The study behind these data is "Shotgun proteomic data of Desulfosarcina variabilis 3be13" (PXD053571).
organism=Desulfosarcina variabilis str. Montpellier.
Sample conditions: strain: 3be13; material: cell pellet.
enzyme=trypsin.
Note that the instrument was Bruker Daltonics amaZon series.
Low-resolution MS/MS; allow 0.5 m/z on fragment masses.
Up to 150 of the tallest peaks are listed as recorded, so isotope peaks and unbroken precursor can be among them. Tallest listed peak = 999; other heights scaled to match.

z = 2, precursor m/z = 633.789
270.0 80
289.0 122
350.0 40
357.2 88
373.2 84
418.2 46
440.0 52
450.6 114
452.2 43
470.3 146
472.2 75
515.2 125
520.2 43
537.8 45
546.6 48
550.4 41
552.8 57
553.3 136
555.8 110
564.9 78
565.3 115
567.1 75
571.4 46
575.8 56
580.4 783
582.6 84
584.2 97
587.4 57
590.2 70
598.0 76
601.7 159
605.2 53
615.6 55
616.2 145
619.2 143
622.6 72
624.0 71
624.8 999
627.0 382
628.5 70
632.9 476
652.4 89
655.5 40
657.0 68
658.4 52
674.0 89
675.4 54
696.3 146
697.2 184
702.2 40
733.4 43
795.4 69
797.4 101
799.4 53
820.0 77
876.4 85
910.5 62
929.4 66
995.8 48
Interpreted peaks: 418.2 = y3 +ENR | 565.3 = y4 +M(+15.99) | 696.3 = y5 +M | 797.4 = y6 +T | 910.5 = y7 +L | 555.8 = y9^2+ +AE | 584.2 = y10^2+ +G | 357.2 = b4 | 470.3 = b5 +L | 571.4 = b6 +T | 702.2 = b7 +M | 452.2 = b5-H2O | 553.3 = b6-H2O | 624.8 = parent-H2O^2+
Likeliest peptide: VGAELTMM(+15.99)ENR [highly likely, 90%]; or VGAELTM(+15.99)MENR [less likely, 5%]
Modified residues: oxidation on M8
Molecular formula: C50H87N15O19S2
Calculated mass: 1265.5744 Da
Cleavages seen: 7 of 10
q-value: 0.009